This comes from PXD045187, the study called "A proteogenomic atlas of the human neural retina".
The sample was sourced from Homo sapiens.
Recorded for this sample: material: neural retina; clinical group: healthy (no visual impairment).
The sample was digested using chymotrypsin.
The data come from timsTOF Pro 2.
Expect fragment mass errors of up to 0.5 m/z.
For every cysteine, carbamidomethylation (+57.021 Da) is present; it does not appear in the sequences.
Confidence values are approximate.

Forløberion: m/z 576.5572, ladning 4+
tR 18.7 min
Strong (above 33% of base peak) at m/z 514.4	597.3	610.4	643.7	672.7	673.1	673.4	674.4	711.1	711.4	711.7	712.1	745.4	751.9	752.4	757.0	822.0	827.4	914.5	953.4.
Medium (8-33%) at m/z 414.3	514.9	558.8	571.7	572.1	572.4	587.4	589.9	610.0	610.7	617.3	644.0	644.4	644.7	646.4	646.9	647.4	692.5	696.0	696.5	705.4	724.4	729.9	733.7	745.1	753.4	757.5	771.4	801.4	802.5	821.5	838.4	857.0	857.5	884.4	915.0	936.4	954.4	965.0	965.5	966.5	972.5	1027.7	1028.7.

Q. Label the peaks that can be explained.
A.
587.4 → y5
674.4 → y6 +S
802.5 → y7 +K
1027.7 → y9 +PK
692.5 → y12^2+ +DKI
757.0 → y13^2+ +E
821.5 → y14^2+ +E
857.0 → y15^2+ +A
914.5 → y16^2+ +D
610.4 → y16^3+
965.0 → y17^2+ +T
673.1 → y18^3+ +S
711.4 → y19^3+ +D
1028.7 → y9 13C

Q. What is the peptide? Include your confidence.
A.
1. ATDSTDAEEDKIPKKSSVRLL [99%]

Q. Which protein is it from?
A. S-arrestin (SAG, P10523), residues 157 to 177.